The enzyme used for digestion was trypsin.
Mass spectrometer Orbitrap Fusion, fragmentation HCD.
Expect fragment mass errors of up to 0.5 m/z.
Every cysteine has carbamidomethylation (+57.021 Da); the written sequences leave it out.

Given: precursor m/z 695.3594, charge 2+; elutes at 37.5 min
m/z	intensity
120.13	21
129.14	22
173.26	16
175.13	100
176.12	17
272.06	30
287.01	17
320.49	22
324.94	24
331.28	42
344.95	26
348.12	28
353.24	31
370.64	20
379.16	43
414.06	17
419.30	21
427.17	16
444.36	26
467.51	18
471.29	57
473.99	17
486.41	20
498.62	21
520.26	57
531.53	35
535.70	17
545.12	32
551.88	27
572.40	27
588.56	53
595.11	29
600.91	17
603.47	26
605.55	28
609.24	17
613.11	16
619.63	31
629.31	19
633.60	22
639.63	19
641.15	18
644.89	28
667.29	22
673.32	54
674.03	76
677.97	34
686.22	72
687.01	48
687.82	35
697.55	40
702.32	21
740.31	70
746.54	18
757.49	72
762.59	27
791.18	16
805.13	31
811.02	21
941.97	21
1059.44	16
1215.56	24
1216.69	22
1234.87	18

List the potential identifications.
TAFEALPEAERR [confident]

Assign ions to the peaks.
120.13 (imm F), 173.26 (b2), 175.13 (y1), 331.28 (y2), 379.16 (y6++), 471.29 (y8++), 520.26 (b5), 531.53 (y4), 644.89 (y11++), 686.22 (p-H2O++), 757.49 (y6), 1059.44 (b10), 1215.56 (b11), 1216.69 (b11 isotope)